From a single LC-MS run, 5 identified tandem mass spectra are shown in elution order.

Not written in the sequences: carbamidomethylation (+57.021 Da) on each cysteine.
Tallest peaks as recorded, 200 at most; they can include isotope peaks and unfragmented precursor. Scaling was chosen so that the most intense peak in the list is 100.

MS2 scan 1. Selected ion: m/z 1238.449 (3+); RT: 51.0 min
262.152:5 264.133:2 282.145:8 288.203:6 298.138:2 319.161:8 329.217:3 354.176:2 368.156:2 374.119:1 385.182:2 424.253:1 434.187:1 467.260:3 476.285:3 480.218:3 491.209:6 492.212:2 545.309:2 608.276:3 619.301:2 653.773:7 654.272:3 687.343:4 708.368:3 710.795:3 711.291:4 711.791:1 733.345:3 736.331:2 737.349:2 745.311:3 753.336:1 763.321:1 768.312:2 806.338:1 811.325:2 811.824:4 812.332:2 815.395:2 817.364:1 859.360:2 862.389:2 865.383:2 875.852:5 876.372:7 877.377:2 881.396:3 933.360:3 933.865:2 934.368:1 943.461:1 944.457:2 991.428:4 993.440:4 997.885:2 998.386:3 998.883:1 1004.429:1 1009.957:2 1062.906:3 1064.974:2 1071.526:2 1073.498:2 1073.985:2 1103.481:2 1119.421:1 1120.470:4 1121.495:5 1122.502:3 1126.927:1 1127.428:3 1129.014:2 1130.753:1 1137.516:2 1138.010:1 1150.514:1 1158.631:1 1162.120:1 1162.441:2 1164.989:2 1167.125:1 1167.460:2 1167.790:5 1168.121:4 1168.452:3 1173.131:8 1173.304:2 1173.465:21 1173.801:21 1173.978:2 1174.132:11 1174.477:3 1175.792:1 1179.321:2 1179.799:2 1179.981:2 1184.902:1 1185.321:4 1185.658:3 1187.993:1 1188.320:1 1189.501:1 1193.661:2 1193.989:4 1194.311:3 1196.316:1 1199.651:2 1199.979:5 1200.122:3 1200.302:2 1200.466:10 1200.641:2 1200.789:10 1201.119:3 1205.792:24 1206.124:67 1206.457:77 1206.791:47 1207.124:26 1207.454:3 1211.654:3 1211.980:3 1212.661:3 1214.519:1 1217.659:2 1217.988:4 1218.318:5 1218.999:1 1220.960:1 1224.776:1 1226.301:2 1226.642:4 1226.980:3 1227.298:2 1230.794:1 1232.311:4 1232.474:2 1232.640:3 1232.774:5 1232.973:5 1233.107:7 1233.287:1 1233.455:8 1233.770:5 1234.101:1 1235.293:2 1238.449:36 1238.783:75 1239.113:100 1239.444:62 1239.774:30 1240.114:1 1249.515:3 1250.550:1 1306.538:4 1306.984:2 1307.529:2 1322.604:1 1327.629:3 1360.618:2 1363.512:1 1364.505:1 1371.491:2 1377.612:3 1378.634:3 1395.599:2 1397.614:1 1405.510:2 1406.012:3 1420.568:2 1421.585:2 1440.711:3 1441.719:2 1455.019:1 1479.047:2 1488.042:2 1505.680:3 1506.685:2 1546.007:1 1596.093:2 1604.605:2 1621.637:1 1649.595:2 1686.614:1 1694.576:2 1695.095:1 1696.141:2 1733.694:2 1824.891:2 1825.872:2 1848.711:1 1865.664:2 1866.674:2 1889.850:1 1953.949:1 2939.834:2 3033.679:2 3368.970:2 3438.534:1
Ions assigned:
319.161,y3 +GDK
434.187,y4 +D
491.209,y5 +G
619.301,y6 +K
733.345,y7 +N
862.389,y8 +E
991.428,y9 +E
1120.470,y10 +E
1249.515,y11 +E
1306.538,y12 +G
653.773,y12^2+
1420.568,y13 +N
710.795,y13^2+
1621.637,y15 +SN
811.325,y15^2+
875.852,y16^2+ +E
933.360,y17^2+ +D
997.885,y18^2+ +E
1126.927,y20^2+ +EE
329.217,b3 +KVT
476.285,b4 +F
806.338,b6 +S(ph)Y
1232.474,y11-NH3
1604.605,y15-NH3
1848.711,y17-NH3
1405.510,y25-H3PO4^2+
1694.576,y29-H3PO4^2+
545.309,b5-H3PO4
708.368,b6-H3PO4
1119.421,b9-H3PO4
1363.512,b11-H3PO4
1865.664,b15-H3PO4
1205.792,parent-H3PO4^3+
1232.774,parent-NH3^3+
1238.449,parent^3+
374.119,internal-EDE
492.212,y5 isotope
654.272,y12^2+ isotope
711.291,y13^2+ isotope
711.791,y13^2+ 2nd isotope
811.824,y15^2+ isotope
812.332,y15^2+ 2nd isotope
933.865,y17^2+ isotope
934.368,y17^2+ 2nd isotope
998.386,y18^2+ isotope
998.883,y18^2+ 2nd isotope
1127.428,y20^2+ isotope
1206.124,parent-H3PO4^3+ isotope
1206.457,parent-H3PO4^3+ 2nd isotope
1206.791,parent-H3PO4^3+ 3rd isotope
1233.107,parent-NH3^3+ isotope
1238.783,parent^3+ isotope
1239.113,parent^3+ 2nd isotope
1239.444,parent^3+ 3rd isotope
1364.505,b11-H3PO4 isotope
1406.012,y25-H3PO4^2+ isotope
1866.674,b15-H3PO4 isotope
Putative IDs:
1) KVTFS(ph)YS(ph)EDEDEEEDESNNGEEEENKGDGDK | secure, 98%
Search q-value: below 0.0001
Taxon: Arabidopsis thaliana

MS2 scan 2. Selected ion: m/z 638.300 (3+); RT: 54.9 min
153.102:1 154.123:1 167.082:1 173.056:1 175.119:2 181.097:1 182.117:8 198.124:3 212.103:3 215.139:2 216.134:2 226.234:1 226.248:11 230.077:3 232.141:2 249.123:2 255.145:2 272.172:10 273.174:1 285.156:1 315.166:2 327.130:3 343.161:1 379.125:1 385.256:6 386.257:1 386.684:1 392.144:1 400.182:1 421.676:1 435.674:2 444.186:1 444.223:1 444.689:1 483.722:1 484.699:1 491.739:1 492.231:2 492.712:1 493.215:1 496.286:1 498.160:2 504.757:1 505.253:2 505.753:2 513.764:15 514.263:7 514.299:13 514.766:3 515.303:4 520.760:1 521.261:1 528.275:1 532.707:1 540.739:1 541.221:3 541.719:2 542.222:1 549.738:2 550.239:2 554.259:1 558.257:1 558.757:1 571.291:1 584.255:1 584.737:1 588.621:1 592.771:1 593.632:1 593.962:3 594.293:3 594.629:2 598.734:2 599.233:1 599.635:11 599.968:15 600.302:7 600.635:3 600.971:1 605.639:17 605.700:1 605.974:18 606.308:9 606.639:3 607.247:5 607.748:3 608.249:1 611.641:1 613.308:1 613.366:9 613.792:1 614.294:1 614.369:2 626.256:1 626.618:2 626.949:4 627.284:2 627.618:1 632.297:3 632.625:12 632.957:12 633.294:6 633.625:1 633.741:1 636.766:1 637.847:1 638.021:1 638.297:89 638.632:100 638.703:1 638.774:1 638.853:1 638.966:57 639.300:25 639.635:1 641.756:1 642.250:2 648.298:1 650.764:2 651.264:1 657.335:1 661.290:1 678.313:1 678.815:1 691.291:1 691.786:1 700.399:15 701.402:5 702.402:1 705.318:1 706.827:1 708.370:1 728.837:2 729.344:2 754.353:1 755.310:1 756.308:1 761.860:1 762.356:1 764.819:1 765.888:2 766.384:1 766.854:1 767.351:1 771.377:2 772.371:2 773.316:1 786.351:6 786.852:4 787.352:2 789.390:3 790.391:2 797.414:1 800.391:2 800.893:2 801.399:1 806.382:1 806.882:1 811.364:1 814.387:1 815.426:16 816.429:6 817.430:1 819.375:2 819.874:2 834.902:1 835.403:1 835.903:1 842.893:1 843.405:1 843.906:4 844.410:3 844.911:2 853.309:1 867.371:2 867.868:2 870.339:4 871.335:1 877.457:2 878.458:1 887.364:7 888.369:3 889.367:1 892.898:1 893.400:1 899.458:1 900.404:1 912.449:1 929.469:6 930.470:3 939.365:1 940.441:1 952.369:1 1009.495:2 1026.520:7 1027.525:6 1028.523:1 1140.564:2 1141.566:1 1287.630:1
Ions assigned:
175.119,y1 +R
272.172,y2 +P
385.256,y3 +I
514.299,y4 +E
613.366,y5 +V
700.399,y6 +S
815.426,y7 +D
929.469,y8 +N
1026.520,y9 +P
513.764,y9^2+
1140.564,y10 +N
1287.630,y11 +F
708.370,y12^2+ +K
765.888,y13^2+ +D
892.898,y15^2+ +SS(ph)
216.134,b2 +KS
498.160,b4 +S(ph)D
626.256,b5 +K
773.316,b6 +F
887.364,b7 +N
444.186,b7^2+
492.712,b8^2+ +P
549.738,b9^2+ +N
607.247,b10^2+ +D
650.764,b11^2+ +S
764.819,b13^2+ +VE
255.145,y2-NH3
496.286,y4-H2O
797.414,y7-H2O
912.449,y8-NH3
1009.495,y9-NH3
504.757,y9-H2O^2+
505.253,y9-NH3^2+
800.391,y14-H3PO4^2+
843.906,y15-H3PO4^2+
198.124,b2-H2O
285.156,b3-H3PO4
400.182,b4-H3PO4
528.275,b5-H3PO4
755.310,b6-H2O
789.390,b7-H3PO4
870.339,b7-NH3
435.674,b7-NH3^2+
541.221,b9-NH3^2+
558.257,b10-H3PO4^2+
598.734,b10-NH3^2+
641.756,b11-H2O^2+
642.250,b11-NH3^2+
691.291,b12-H2O^2+
691.786,b12-NH3^2+
605.639,parent-H3PO4^3+
632.297,parent-H2O^3+
632.625,parent-NH3^3+
638.297,parent^3+
212.103,internal-NP
230.077,internal-ND
327.130,internal-PND
273.174,y2 isotope
386.257,y3 isotope
444.689,b7^2+ isotope
493.215,b8^2+ isotope
505.753,y9-NH3^2+ isotope
514.263,y9^2+ isotope
514.766,y9^2+ 2nd isotope
515.303,y4 isotope
541.719,b9-NH3^2+ isotope
542.222,b9-NH3^2+ 2nd isotope
550.239,b9^2+ isotope
558.757,b10-H3PO4^2+ isotope
599.233,b10-NH3^2+ isotope
605.974,parent-H3PO4^3+ isotope
606.308,parent-H3PO4^3+ 2nd isotope
606.639,parent-H3PO4^3+ 3rd isotope
607.748,b10^2+ isotope
608.249,b10^2+ 2nd isotope
614.369,y5 isotope
632.957,parent-NH3^3+ isotope
633.294,parent-NH3^3+ 2nd isotope
633.625,parent-NH3^3+ 3rd isotope
638.632,parent^3+ isotope
651.264,b11^2+ isotope
701.402,y6 isotope
702.402,y6 2nd isotope
756.308,b6-H2O isotope
766.384,y13^2+ isotope
790.391,b7-H3PO4 isotope
800.893,y14-H3PO4^2+ isotope
801.399,y14-H3PO4^2+ 2nd isotope
816.429,y7 isotope
817.430,y7 2nd isotope
844.410,y15-H3PO4^2+ isotope
844.911,y15-H3PO4^2+ 2nd isotope
871.335,b7-NH3 isotope
888.369,b7 isotope
889.367,b7 2nd isotope
893.400,y15^2+ isotope
930.470,y8 isotope
1027.525,y9 isotope
1028.523,y9 2nd isotope
1141.566,y10 isotope
Putative IDs:
1) KSS(ph)DKFNPNDSVEIPR | probable, 95%
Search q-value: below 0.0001
Taxon: Arabidopsis thaliana

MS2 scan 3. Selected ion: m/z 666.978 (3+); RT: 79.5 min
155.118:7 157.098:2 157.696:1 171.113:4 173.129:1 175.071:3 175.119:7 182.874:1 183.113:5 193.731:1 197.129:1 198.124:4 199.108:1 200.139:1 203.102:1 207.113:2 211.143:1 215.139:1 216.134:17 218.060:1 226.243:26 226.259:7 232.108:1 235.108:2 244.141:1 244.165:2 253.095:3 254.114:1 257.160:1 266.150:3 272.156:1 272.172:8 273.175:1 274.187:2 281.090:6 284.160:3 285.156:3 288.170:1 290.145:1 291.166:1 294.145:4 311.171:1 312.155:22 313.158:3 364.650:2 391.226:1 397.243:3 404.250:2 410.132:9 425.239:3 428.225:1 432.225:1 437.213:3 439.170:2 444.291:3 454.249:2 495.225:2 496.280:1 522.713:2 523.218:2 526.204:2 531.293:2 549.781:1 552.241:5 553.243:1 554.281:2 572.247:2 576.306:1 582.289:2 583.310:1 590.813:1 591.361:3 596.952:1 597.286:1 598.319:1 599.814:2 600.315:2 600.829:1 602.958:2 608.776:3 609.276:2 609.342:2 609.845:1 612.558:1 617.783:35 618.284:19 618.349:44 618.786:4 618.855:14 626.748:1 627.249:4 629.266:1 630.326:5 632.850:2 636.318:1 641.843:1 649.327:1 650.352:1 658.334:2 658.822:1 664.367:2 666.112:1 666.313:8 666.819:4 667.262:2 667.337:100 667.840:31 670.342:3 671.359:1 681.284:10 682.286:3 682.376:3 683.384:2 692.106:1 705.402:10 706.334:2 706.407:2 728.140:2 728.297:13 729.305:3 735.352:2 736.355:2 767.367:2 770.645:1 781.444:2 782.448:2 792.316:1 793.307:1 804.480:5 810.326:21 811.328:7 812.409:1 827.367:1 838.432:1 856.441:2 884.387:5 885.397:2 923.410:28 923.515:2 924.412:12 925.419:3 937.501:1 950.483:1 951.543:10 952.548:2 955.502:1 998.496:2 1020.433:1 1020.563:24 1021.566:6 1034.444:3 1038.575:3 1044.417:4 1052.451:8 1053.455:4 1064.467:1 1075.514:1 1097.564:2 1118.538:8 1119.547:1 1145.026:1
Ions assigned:
175.119,y1 +R
272.172,y2 +P
439.170,y3 +S(ph)
526.204,y4 +S
627.249,y5 +T
728.297,y6 +T
364.650,y6^2+
827.367,y7 +V
884.387,y8 +G
1044.417,y9 +C
522.713,y9^2+
572.247,y10^2+ +V
175.071,b2 +SS
670.342,b7
856.441,b9 +SV
955.502,b10 +V
428.225,y4-H3PO4
630.326,y6-H3PO4
254.114,b3-H2O
838.432,b9-H2O
937.501,b10-H2O
273.175,y2 isotope
523.218,y9^2+ isotope
729.305,y6 isotope
885.397,y8 isotope
Putative IDs:
1) SSPPTSLSVVCGVTTSS(ph)PR | probable, 90%
2) SSPPTSLSVVCGVTTS(ph)SPR | outside chance, 5%
Localization is not certain.
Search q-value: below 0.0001
Taxon: Arabidopsis thaliana

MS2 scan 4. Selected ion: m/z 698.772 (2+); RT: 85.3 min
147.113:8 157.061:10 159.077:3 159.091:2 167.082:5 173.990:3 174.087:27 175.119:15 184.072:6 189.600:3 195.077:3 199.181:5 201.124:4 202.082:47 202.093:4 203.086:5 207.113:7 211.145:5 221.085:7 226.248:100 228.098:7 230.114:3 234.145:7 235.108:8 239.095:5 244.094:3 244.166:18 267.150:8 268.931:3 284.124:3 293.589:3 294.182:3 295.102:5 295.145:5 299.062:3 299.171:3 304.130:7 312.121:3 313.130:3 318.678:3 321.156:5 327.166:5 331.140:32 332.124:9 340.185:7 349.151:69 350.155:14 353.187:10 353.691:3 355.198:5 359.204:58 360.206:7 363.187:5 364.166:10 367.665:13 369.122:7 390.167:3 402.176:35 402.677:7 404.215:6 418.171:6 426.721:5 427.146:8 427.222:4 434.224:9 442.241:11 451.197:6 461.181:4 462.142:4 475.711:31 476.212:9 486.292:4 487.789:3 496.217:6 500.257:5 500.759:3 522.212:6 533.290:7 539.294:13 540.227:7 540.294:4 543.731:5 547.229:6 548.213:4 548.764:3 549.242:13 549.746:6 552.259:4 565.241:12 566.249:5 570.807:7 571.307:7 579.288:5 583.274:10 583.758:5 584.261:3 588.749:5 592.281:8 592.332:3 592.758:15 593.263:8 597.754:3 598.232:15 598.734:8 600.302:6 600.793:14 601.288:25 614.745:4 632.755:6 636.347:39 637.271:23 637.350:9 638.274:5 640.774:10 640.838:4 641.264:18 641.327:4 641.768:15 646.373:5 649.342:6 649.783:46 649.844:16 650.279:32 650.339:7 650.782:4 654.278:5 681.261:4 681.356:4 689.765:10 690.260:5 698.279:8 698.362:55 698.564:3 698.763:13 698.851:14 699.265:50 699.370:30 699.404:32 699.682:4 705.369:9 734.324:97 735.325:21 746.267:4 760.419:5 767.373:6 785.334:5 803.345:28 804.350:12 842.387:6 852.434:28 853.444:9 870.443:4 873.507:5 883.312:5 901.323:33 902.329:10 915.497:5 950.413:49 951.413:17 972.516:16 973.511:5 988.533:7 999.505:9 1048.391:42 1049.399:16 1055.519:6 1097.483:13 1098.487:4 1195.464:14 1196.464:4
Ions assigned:
175.119,y1 +R
359.204,y3 +PS
637.271,y5 +PT(ph)
734.324,y6 +P
367.665,y6^2+
901.323,y7 +S(ph)
1048.391,y8 +F
1195.464,y9 +F
598.232,y9^2+
202.082,b2 +NS
349.151,b3 +F
496.217,b4 +F
442.241,y4-H3PO4
522.212,y4-H2O
539.294,y5-H3PO4
636.347,y6-H3PO4
318.678,y6-H3PO4^2+
803.345,y7-H3PO4
883.312,y7-H2O
402.176,y7-H3PO4^2+
950.413,y8-H3PO4
475.711,y8-H3PO4^2+
1097.483,y9-H3PO4
549.242,y9-H3PO4^2+
592.758,y10-H3PO4^2+
184.072,b2-H2O
331.140,b3-H2O
332.124,b3-NH3
565.241,b5-H3PO4
174.087,a2
321.156,a3
649.783,parent-H3PO4^2+
689.765,parent-H2O^2+
207.113,internal-SF-CO
235.108,internal-SF
267.150,internal-FF-CO
295.145,internal-FF
462.142,internal-FFS(ph)
203.086,b2 isotope
350.155,b3 isotope
360.206,y3 isotope
402.677,y7-H3PO4^2+ isotope
476.212,y8-H3PO4^2+ isotope
540.294,y5-H3PO4 isotope
549.746,y9-H3PO4^2+ isotope
566.249,b5-H3PO4 isotope
593.263,y10-H3PO4^2+ isotope
598.734,y9^2+ isotope
637.350,y6-H3PO4 isotope
638.274,y5 isotope
650.279,parent-H3PO4^2+ isotope
650.782,parent-H3PO4^2+ 2nd isotope
735.325,y6 isotope
804.350,y7-H3PO4 isotope
902.329,y7 isotope
951.413,y8-H3PO4 isotope
1049.399,y8 isotope
1098.487,y9-H3PO4 isotope
1196.464,y9 isotope
Putative IDs:
1) NSFFS(ph)PPT(ph)PSR | secure, 98%
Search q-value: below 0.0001

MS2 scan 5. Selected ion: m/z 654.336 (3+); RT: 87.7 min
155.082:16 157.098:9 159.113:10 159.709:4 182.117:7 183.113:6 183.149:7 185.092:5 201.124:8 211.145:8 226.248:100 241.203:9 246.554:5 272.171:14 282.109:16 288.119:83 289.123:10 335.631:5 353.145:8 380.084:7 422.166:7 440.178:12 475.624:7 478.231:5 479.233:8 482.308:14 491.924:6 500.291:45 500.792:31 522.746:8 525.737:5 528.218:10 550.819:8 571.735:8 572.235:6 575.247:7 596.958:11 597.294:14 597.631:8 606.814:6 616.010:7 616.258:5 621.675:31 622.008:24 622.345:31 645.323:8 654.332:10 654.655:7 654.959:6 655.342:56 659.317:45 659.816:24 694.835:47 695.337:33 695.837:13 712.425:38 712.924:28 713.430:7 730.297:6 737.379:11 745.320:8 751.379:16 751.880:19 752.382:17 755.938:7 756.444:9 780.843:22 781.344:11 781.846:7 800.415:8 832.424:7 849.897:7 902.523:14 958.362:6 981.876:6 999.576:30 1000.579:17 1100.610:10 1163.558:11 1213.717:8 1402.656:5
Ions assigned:
482.308,y4
902.523,y8
999.576,y9 +P
500.291,y9^2+
1100.610,y10 +T
550.819,y10^2+
1213.717,y11 +I
712.425,y13^2+ +PI
755.938,y14^2+ +S
380.084,b3 +S(ph)PD
282.109,b3-H3PO4
353.145,b4-H3PO4
440.178,b5-H3PO4
621.675,parent-H3PO4^3+
654.332,parent^3+
500.792,y9^2+ isotope
622.008,parent-H3PO4^3+ isotope
622.345,parent-H3PO4^3+ 2nd isotope
712.924,y13^2+ isotope
713.430,y13^2+ 2nd isotope
756.444,y14^2+ isotope
1000.579,y9 isotope
Putative IDs:
1) S(ph)PDASPIITPPVSHPPLR | probable, 85%
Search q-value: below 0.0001

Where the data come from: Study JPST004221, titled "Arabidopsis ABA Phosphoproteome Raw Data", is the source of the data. The material is from Arabidopsis thaliana. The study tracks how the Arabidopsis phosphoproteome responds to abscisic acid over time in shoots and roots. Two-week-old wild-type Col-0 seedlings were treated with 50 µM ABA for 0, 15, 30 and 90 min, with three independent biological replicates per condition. Recorded for this sample: strain: Col-0; genotype: wild type; material: root; treatment: abscisic acid (ABA); dose: 50 µM; time: 0 min; extract: phosphopeptide enrichment (HAMMOC). Digestion protease: trypsin. How were the spectra acquired? On Q Exactive, using HCD.